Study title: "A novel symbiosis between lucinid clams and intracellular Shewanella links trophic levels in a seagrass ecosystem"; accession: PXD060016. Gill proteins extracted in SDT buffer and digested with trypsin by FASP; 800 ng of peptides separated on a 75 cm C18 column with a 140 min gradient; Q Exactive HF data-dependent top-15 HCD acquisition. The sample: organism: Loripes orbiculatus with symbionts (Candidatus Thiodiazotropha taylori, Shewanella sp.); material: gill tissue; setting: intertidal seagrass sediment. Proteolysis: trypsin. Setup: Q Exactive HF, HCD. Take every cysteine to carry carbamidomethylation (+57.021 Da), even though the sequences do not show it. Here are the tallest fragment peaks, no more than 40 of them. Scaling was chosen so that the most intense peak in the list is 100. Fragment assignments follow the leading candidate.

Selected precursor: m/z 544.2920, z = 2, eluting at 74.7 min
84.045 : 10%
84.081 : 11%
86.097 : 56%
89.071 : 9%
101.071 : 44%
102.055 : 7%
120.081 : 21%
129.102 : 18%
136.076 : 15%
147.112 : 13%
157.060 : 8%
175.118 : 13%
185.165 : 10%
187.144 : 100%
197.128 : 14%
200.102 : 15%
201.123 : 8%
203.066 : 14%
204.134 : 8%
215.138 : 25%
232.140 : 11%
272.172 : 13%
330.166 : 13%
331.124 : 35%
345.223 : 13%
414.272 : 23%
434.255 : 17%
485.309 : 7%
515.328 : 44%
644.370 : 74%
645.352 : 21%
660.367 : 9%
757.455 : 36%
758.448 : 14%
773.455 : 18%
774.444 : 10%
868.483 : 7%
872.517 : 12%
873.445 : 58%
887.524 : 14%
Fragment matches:
84.045  E-H2O immonium
86.097  L/I immonium
101.071  Q immonium
102.055  E immonium
175.118  y1
203.066  b2
232.140  y2
331.124  b3
345.223  y3
434.255  y8-H2O 2+
515.328  y5
644.370  y6
757.455  y7
868.483  y8-NH3
Call: SDQIEGLLGR [confident]
PTMs: none | Theoretical neutral mass: 1086.5669 Da | Precursor error: +2.3 ppm | Share of listed intensity explained: 44% | Backbone bonds with an ion: 7 of 9 | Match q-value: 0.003